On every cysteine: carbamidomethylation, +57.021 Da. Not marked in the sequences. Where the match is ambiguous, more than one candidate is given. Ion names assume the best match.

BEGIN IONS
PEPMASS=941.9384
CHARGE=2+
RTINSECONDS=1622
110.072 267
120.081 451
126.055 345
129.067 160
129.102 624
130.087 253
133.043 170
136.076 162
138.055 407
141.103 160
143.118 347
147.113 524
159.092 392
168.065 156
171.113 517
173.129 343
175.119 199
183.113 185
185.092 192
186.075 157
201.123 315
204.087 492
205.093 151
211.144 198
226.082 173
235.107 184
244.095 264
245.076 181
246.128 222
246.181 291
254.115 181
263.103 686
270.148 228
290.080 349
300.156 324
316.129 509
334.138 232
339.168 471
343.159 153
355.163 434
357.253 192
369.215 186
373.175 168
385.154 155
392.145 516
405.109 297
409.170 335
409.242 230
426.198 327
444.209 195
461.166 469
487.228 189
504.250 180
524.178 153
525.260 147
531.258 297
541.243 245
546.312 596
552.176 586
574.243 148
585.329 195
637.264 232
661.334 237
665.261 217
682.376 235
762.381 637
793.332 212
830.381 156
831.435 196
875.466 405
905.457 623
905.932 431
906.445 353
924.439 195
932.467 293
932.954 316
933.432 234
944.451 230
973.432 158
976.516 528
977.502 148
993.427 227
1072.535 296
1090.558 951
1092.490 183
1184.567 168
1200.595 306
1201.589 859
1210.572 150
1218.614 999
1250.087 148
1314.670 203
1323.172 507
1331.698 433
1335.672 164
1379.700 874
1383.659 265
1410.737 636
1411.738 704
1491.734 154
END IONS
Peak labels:
immonium H	110.072
immonium F	120.081
y1-H2O	129.102
y1-NH3	130.087
immonium C(cam)	133.043
immonium Y	136.076
y1	147.113
a2	235.107
y2	246.181
b2	263.103
b3	392.145
internal DEC	405.109
y3	409.242
y4	546.312
b4	552.176
a5	637.264
y5	661.334
b5	665.261
y6	762.381
b6	793.332
y7	875.466
parent-NH3²⁺	933.432
y8	976.516
y9-H2O	1072.535
y9	1090.558
y10-H2O	1200.595
y10-NH3	1201.589
y10	1218.614
y11-NH3	1314.670
y11	1331.698
y12	1491.734
Potential peptides:
  FDECIQNTITDHYVK | secure, 99%
Molecular formula: C82H123N21O28S
Theoretical neutral mass: 1881.8567 Da
Precursor error: +2.9 ppm
Intensity explained: 40%
Protein: Glutathione reductase (GLR1, P41921)
Precursor neutral mass: 1881.862 Da
Order not fixed by the main ion series: F1-D2

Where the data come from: organism=Saccharomyces cerevisiae. The study asks how glucose availability, via the Ras-cAMP-PKA pathway, regulates histone H3K4 trimethylation through phosphorylation of the demethylase Jhd2 by the PKA subunit Tpk2. Affinity purification-mass spectrometry of tagged Jhd2 and Tpk2 from yeast was used to find interacting proteins and to map Jhd2 phosphorylation sites (S321, S340). Yeast grown in YPD to OD600 1.0; bead-beater lysis; anti-FLAG or IgG bead pull-down of tagged bait; on-bead reduction, alkylation, trypsin digestion; C18 desalting; nanoLC (PepMap C18, 70 min gradient) on Q Exactive HF, DDA; Proteome Discoverer search with phosphosites. Protein digestion was performed with trypsin. Acquisition: HCD on Q Exactive HF.